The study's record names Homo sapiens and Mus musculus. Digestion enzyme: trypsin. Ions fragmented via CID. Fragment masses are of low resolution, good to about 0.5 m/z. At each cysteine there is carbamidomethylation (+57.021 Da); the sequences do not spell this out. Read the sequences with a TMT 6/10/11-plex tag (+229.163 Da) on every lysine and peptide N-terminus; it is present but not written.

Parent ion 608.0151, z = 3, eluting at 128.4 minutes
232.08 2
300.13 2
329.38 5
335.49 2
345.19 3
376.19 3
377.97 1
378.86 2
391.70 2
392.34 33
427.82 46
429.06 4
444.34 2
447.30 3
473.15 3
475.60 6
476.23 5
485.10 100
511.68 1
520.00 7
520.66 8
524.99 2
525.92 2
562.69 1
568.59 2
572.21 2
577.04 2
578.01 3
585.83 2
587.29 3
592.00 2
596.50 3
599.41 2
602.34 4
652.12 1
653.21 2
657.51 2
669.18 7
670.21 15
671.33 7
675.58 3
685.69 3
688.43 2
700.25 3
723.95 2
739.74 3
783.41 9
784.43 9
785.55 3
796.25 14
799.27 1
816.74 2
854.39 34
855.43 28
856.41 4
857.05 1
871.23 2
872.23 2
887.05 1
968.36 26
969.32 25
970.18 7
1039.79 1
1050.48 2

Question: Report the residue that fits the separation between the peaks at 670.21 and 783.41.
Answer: The difference is 113.20, which corresponds to leucine or isoleucine (L/I), residue mass 113.08.

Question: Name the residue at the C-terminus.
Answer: Arginine (R).

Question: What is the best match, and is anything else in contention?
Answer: TLPEIAPSDPVQIGR (99%)

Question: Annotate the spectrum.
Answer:
ion	m/z
y(3)	345.19
y(7)^2 or b(5)^2	392.34
b(6)^2 or y(8)-NH3^2	427.82
y(4)	473.15
y(9)^2	485.10
y(5)	572.21
y(6)	669.18
b(4)	670.21
b(4) iso1	671.33
b(5)	783.41
b(13)^2	796.25
b(6)	854.39
y(8)	871.23
y(8) iso1	872.23
y(9)	968.36

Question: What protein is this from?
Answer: Autophagy-related protein 2 homolog B (Atg2b, Q80XK6, Mus musculus), residues 273 to 287.

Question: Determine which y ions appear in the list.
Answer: y3, y4, y5, y6, y8 and y9.

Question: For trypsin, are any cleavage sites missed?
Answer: None present.

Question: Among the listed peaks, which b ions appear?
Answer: b4, b5, b6 and b13.